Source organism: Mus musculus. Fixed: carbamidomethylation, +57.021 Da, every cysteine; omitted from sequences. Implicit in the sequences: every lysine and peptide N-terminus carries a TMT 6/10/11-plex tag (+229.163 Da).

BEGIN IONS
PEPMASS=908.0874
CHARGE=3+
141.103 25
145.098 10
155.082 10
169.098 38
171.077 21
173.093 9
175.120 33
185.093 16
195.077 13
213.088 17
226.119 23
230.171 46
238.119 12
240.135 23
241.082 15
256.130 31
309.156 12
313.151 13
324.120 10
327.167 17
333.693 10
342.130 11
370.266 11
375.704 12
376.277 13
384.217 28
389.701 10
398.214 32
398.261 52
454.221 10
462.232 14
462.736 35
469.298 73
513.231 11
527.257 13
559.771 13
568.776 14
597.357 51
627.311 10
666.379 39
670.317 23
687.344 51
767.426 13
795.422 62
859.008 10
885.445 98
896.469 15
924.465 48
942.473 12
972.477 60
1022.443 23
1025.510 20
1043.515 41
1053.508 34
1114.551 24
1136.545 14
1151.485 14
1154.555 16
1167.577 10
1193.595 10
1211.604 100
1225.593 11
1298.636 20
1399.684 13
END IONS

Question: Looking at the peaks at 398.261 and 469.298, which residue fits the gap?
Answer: With a residue mass of 71.037, alanine (A) matches the gap of 71.037.

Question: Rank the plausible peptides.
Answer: {"PAAQS[+79.9663]EEETATSPAASPTPQSAER": "confident, 99%"}

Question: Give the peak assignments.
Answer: y1 (175.120); y4 (462.232); y6 (687.344); y8 (885.445); y9 (972.477); y10 (1043.515); y11 (1114.551); y12 (1211.604); y13 (1298.636); y14 (1399.684); b2 (398.261); b3 (469.298); b4 (597.357); b7 (1022.443); b8 (1151.485); y6-NH3 (670.317); y10-H2O (1025.510); y12-H2O (1193.595); b5-H3PO4 (666.379); b6-H3PO4 (795.422); b7-H3PO4 (924.465); b8-H3PO4 (1053.508); b9-H3PO4 (1154.555); b10-H3PO4 (1225.593); a2 (370.266); internal PA-CO (141.103); internal TA-CO (145.098); internal TA-H2O (155.082); internal PA (169.098); internal TA (173.093); internal SP (185.093); internal PQ (226.119); internal SPA-H2O (238.119); internal PAA (240.135); internal SPA (256.130); internal TPQ-H2O (309.156); internal PQS (313.151); internal TPQ (327.167); internal PQSAE (513.231); intact tag (230.171)

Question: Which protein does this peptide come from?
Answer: Eukaryotic translation initiation factor 3 subunit B (Eif3b, Q8JZQ9), residues 64 to 87.

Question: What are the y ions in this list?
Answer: y1, y4, y6, y8, y9, y10, y11, y12, y13 and y14.

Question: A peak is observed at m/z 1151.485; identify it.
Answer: The peak at m/z 1151.485 is the ion b8, which here means the first 8 residues (PAAQSEEE), charge 1+.

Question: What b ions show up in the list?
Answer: b2, b3, b4, b7 and b8.